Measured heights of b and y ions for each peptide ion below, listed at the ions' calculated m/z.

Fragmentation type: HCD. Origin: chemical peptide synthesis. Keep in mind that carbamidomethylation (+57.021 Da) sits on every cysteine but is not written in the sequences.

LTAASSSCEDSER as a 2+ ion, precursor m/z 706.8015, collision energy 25
215.14	43	b2
357.21	45	b4
564.22	21	y10²⁺
599.74	44	y11²⁺
618.31	22	b7
635.26	22	y5
882.33	60	y7
969.36	58	y8
1056.39	100	y9
1198.46	45	y11

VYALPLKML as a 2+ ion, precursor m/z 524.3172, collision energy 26
132.10	9	y1
263.14	53	b2
263.14	53	y2
334.18	68	b3
357.73	3	y6²⁺
391.24	12	y3
447.26	7	b4
474.78	3	y8²⁺
601.37	100	y5
714.46	23	y6
785.49	59	b7
785.50	59	y7
916.53	8	b8
948.56	15	y8

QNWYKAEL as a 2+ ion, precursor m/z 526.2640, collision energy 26
132.10	82	y1
243.11	46	b2
261.14	13	y2
332.18	10	y3
405.21	18	y6²⁺
429.19	16	b3
460.28	84	y4
460.72	29	b7²⁺
592.25	7	b4
623.34	100	y5
791.38	11	b6
809.42	80	y6
920.43	18	b7
923.46	17	y7

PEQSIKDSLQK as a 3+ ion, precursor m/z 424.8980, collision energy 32
147.11	100	y1
227.10	56	b2
275.17	20	y2
355.16	39	b3
442.19	37	b4
443.22	26	b8²⁺
475.29	20	y4
499.76	16	b9²⁺
555.28	34	b5
588.32	44	y10²⁺
590.31	70	y5
718.41	35	y6
918.53	24	y8

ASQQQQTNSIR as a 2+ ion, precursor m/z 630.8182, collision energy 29
159.08	13	b2
175.12	29	y1
287.14	11	b3
288.20	14	y2
375.24	29	y3
415.19	21	b4
423.73	2	y7²⁺
487.75	7	y8²⁺
489.28	35	y4
551.78	10	y9²⁺
590.33	83	y5
595.30	6	y10²⁺
671.31	7	b6
718.38	87	y6
772.36	3	b7
846.44	100	y7
974.50	83	y8
1102.56	8	y9

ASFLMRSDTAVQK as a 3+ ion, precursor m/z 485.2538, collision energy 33
147.11	41	y1
159.08	41	b2
275.17	32	y2
306.14	5	b3
374.24	13	y3
374.70	1	y7²⁺
397.20	1	b7²⁺
419.23	1	b4
445.28	6	y4
452.75	7	y8²⁺
505.24	2	b9²⁺
518.27	81	y9²⁺
546.32	14	y5
574.81	100	y10²⁺
648.34	75	y11²⁺
661.35	2	y6
691.86	45	y12²⁺
706.37	1	b6
748.38	7	y7
908.43	1	b8
1009.48	11	b9
1035.53	2	y9
1148.61	1	y10

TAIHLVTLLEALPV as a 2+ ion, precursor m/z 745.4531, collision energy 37
118.09	1	y1
173.09	1	b2
215.14	100	y2
286.18	1	b3
328.22	4	y3
368.72	1	b7²⁺
423.24	14	b4
425.26	1	b8²⁺
481.81	1	b9²⁺
536.32	20	b5
546.33	2	b10²⁺
635.39	16	b6
736.44	13	b7
849.52	14	b8
962.60	8	b9
1091.65	6	b10
1162.68	4	b11

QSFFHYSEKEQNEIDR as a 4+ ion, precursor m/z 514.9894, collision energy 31
175.12	58	y1
202.12	1	y3²⁺
216.10	5	b2
290.15	59	y2
324.15	1	b5²⁺
403.23	89	y3
452.21	5	y7²⁺
471.21	2	b11³⁺
513.72	2	b8²⁺
516.26	25	y8²⁺
516.57	66	y12³⁺
532.27	57	y4
552.24	2	b13³⁺
565.60	40	y13³⁺
580.78	14	y9²⁺
614.62	21	y14³⁺
624.30	64	y10²⁺
642.29	9	b10²⁺
643.63	27	y15³⁺
646.32	49	y5
705.83	100	y11²⁺
706.32	67	b11²⁺
774.36	52	y12²⁺
774.37	52	y6
847.89	5	y13²⁺
903.42	33	y7
1026.43	2	b8
1031.51	7	y8
1247.59	4	y10

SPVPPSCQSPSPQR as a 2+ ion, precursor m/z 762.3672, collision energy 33
175.12	2	y1
185.09	9	b2
284.16	4	b3
381.21	1	b4
400.23	1	y3
523.74	1	y9²⁺
572.26	8	y10²⁺
584.32	3	y5
620.79	100	y11²⁺
670.32	1	y12²⁺
671.35	2	y6
718.85	1	y13²⁺
799.41	1	y7
959.44	2	y8
1046.47	2	y9
1143.52	10	y10
1240.57	24	y11
1339.64	2	y12